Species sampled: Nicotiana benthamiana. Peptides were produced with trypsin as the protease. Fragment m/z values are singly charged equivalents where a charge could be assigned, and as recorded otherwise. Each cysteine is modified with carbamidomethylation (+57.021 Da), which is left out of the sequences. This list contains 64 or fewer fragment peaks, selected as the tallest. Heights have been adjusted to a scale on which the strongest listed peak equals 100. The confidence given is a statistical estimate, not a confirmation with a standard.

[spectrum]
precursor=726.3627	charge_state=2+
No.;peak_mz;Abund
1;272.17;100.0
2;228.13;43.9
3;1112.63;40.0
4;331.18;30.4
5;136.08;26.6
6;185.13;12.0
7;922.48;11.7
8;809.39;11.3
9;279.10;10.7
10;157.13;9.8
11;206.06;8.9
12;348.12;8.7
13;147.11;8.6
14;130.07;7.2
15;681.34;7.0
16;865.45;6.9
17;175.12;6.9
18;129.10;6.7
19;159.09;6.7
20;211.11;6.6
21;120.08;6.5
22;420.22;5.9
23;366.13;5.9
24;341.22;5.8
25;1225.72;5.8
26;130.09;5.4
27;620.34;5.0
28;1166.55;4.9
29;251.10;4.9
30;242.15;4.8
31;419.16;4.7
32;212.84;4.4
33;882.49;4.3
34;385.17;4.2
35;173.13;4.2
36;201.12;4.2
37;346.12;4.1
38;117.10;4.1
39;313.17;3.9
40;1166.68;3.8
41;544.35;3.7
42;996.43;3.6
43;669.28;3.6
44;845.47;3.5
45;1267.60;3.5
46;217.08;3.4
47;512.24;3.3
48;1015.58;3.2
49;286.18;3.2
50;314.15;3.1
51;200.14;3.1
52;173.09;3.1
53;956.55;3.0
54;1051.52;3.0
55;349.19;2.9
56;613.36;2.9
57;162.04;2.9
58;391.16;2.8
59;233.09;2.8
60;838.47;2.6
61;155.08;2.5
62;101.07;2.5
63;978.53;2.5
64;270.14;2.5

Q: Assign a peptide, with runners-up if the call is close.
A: LATN[+0.9840]EIQFFDPR 0.99

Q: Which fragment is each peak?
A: 175.12 = y_1, 272.17 = y_2, 681.34 = y_5, 809.39 = y_6, 922.48 = y_7, 1051.52 = y_8, 1166.55 = y_9, 1267.60 = y_10, 185.13 = b_2, 286.18 = b_3, 512.24 = b_5-H2O, 157.13 = a_2, 346.12 = internal-TN[+0.9840]E, 101.07 = imm(Q), 120.08 = imm(F)

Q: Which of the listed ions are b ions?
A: b2 and b3.

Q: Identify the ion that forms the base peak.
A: Peak m/z 272.17 -> y_2: the last 2 residues (PR), charge 1+.

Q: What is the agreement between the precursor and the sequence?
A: Since the calculated m/z is 726.3619, the error works out to +1.1 ppm.